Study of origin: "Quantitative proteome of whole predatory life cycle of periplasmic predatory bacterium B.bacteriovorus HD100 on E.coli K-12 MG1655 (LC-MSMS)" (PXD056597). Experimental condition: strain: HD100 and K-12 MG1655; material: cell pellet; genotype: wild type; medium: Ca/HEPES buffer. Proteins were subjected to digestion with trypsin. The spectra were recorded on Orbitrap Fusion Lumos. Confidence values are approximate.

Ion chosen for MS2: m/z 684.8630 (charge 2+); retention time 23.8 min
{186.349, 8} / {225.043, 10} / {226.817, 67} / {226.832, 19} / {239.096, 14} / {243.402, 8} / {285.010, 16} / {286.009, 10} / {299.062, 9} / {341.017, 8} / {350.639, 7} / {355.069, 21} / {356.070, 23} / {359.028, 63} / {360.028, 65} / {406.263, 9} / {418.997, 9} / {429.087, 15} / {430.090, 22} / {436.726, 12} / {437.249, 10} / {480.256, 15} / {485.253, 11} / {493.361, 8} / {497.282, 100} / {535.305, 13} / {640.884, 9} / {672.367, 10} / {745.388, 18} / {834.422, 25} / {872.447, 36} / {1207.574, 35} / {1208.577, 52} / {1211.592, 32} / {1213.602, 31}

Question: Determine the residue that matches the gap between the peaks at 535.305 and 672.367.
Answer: Measured gap 137.062 versus residue mass 137.059: a match to histidine (H).

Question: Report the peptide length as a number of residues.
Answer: 10 residues.

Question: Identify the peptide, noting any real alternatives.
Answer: (tmtpro)-TEHAEPPAGR
ID confidence: confident, 98%

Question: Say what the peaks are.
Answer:
ion	m/z
y5	497.282
y8	834.422
b1	406.263
b2	535.305
b3	672.367
b5	872.447
b5 2+	436.726
b6 2+	485.253
y5-NH3	480.256

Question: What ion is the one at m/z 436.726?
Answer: m/z 436.726 is identified as b5 2+, representing the first 5 residues (TEHAE), charge 2+.